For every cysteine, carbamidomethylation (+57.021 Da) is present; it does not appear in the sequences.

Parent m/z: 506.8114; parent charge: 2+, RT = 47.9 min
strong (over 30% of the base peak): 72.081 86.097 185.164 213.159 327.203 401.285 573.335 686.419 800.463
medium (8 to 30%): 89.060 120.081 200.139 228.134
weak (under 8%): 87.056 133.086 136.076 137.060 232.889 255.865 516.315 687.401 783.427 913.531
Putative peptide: VLNLGDLRI, secure
Elemental formula: C45H81N13O13; Theoretical neutral mass: 1011.6077 Da; Mass error: +0.6 ppm; Share of listed intensity explained: 88%; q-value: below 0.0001; Source protein: GH26 domain-containing protein (NEZAVI_LOCUS689, A0A9P0GZI8); Location: 351-359; Protein's organism: Nezara viridula; Observed mass: 1011.608 Da
Fragment assignments:
401.285	y(3)
516.315	y(4)
573.335	y(5)
686.419	y(6)
800.463	y(7)
213.159	b(2)
327.203	b(3)
185.164	a(2)
200.139	LN-CO internal
228.134	LN internal
72.081	immonium V
86.097	immonium L/I
87.056	immonium N

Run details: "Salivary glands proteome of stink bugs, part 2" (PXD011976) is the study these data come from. The sample derives from Nezara viridula. Experimental condition: material: salivary glands; sex and stage: mature female; extract: soluble protein extract, trypsin digest. Digestion protease: trypsin. Acquisition was done on Q Exactive Plus.